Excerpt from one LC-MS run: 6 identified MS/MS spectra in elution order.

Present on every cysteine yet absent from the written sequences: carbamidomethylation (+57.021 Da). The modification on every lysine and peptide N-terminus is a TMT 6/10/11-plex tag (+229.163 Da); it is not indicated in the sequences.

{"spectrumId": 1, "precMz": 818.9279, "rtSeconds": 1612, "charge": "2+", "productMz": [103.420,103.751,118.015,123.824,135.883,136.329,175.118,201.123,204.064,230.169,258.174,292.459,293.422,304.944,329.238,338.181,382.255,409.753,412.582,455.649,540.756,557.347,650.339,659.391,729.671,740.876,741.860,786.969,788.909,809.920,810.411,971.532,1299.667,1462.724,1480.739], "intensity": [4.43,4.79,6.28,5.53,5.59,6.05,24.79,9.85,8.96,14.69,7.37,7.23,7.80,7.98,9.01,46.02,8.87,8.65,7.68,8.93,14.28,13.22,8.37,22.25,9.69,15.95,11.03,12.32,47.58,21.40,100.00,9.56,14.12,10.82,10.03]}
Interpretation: VLDREEQAEYR (prob. 0.98)
Formula: C67[13C]4H114N19[15N]O24 | Order not shown by the fragments: L2-D3, R4-E6, Q7-E9
Peak annotations:
810.411	p-NH3^2+
338.181	y2
175.118	y1
809.920	p-H2O^2+
230.169	intact tag
540.756	y8^2+
1299.667	b9
557.347	b3
1462.724	b10
971.532	b6
329.238	b1
650.339	b9^2+

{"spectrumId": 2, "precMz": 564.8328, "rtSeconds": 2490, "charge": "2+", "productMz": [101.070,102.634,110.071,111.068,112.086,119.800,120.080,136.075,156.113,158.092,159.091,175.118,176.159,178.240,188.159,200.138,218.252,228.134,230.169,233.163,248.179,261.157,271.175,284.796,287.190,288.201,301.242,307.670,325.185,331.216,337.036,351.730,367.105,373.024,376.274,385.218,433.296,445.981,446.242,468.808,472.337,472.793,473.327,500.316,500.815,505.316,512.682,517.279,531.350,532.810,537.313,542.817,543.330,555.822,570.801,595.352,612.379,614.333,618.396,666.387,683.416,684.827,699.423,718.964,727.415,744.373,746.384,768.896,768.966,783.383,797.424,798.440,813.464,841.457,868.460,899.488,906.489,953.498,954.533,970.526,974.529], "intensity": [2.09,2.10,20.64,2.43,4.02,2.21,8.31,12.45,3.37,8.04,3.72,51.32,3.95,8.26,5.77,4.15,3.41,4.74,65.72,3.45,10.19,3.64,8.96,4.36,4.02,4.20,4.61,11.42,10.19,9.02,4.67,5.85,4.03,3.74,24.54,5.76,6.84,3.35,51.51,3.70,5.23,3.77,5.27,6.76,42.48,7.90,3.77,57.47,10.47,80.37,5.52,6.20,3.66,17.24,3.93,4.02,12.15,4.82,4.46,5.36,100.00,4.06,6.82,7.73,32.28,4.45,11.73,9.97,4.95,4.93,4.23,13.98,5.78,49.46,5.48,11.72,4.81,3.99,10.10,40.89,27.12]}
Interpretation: TDAPLNIR (prob. 0.99)
Formula: C46[13C]4H86N13[15N]O15 | Order not shown by the fragments: none
Peak annotations:
683.416	y6
230.169	intact tag
517.279	b3
446.242	b2
175.118	y1
841.457	b6
727.415	b5
555.822	p-H2O^2+
798.440	y7
612.379	y5
325.185	internal PLN
954.533	b7
331.216	b1
271.175	y2-NH3
158.092	y1-NH3
699.423	a5
813.464	a6
385.218	y3-NH3
666.387	y6-NH3
614.333	b4
228.134	internal LN
288.201	y2
200.138	internal LN-CO
112.086	immonium R-NH3
595.352	y5-NH3

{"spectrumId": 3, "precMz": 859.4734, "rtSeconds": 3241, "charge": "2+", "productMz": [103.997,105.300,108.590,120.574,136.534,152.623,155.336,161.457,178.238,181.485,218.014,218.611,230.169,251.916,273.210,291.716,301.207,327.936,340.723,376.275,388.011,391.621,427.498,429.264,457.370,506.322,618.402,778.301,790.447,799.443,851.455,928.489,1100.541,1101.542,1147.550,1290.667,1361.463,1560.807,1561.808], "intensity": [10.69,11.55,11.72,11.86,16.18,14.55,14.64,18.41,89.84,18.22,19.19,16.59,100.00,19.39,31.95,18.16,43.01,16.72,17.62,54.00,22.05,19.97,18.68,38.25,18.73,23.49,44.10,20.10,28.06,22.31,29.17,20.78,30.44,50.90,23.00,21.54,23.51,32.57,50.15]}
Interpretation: AQLQEEGDLEK (prob. 0.99)
Formula: C68[13C]8H126N16[15N]2O26 | Order not shown by the fragments: L3-E5, G7-D8, L9-E10
Peak annotations:
230.169	intact tag
376.275	y1
618.402	y3
301.207	b1
429.264	b2
273.210	a1
1100.541	b8
790.447	y5
799.443	b5
928.489	b6

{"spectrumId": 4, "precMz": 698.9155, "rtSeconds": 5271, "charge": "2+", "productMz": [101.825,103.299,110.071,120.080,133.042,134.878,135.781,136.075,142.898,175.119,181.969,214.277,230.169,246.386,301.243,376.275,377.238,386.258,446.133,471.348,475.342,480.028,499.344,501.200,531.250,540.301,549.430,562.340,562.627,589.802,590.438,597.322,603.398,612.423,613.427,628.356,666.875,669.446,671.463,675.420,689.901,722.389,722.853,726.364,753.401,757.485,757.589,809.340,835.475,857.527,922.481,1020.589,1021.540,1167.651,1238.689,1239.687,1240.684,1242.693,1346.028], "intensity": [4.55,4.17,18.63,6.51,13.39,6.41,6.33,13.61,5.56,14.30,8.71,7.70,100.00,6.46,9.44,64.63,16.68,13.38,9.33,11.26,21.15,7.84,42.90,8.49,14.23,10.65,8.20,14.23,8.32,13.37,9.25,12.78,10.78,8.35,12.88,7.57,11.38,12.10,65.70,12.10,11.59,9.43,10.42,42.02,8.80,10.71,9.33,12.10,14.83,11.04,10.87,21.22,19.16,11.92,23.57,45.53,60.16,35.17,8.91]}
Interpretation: FYGEPVVK (prob. 0.99)
Formula: C62[13C]8H107N11[15N]2O16 | Order not shown by the fragments: P5-V6
Peak annotations:
230.169	intact tag
671.463	y4
376.275	y1
726.364	b4
1020.589	y7
475.342	y2
377.238	b1
136.075	immonium Y
597.322	b3
689.901	p-H2O^2+
857.527	y6
922.481	b6
540.301	b2
120.080	immonium F

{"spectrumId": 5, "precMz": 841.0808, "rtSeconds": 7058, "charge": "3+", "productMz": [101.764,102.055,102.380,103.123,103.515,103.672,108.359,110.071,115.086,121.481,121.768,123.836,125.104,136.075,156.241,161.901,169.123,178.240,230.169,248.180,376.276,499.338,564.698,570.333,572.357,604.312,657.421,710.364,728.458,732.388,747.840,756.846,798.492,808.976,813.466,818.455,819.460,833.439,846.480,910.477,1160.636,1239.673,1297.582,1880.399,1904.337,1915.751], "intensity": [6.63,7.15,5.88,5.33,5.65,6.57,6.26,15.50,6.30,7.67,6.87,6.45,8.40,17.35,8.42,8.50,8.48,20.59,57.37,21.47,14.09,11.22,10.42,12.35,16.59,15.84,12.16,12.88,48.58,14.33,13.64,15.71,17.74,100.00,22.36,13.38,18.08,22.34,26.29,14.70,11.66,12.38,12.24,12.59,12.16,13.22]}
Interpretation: VTAACTYEGDNTVLYLQM[+15.9949]AR (prob. 0.90)
Formula: C105[13C]4H174N27[15N]O36S2 | Order not shown by the fragments: V1-A4, Y7-D10, N11-V13, L14-R20
Peak annotations:
230.169	intact tag
846.480	y7-CH4SO
833.439	b6
136.075	immonium Y
572.357	b4
604.312	y10-NH3^2+
910.477	y7
732.388	b5
570.333	y5-CH4SO
1297.582	b10
1160.636	y10-CH4SO
102.055	immonium E

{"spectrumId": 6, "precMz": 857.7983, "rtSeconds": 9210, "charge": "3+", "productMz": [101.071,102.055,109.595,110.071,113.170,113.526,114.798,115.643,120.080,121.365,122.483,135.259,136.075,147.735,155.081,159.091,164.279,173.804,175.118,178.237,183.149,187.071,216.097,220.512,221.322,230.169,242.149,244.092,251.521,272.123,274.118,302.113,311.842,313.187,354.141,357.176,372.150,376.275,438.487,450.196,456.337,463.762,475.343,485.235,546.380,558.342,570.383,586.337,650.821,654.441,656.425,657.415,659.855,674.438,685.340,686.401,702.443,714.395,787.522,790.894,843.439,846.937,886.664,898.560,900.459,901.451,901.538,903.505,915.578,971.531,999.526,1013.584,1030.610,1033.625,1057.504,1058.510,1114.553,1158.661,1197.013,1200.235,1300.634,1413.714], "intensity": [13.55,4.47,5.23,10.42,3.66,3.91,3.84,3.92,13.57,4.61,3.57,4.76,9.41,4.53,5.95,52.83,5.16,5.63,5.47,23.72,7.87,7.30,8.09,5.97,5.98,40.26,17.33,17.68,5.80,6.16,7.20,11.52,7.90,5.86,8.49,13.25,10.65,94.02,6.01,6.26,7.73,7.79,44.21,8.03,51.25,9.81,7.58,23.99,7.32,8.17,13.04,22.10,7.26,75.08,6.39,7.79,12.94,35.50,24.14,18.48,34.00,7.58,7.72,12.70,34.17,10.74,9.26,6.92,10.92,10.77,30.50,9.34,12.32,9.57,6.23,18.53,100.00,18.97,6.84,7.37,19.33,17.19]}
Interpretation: GEGLQEGVDWLQDQIQAVK (prob. 0.99)
Formula: C108[13C]8H185N27[15N]2O36 | Order not shown by the fragments: G1-L4
Peak annotations:
1114.553	b9
376.275	y1
674.438	y4
159.091	immonium W
546.380	y3
475.343	y2
230.169	intact tag
714.395	b5
900.459	b7
843.439	b6
999.526	b8
787.522	y5
586.337	b4
657.415	y4-NH3
1300.634	b10
1158.661	y8
244.092	internal QD
242.149	internal LQ
1413.714	b11
101.071	immonium Q
357.176	internal LQD
656.425	y4-H2O
898.560	y6-NH3
1030.610	y7
302.113	internal DW
915.578	y6
971.531	a8
372.150	internal QDQ
558.342	a4
1013.584	y7-NH3
216.097	internal QD-CO
485.235	internal LQDQ
686.401	a5
187.071	internal EG
274.118	internal DW-CO
272.123	internal GVD
313.187	internal IQA
102.055	immonium E

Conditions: Organism(s): Felis catus. Experimental condition: material: kidney cortex. The sample was digested using trypsin. Data were collected on Orbitrap Fusion Lumos.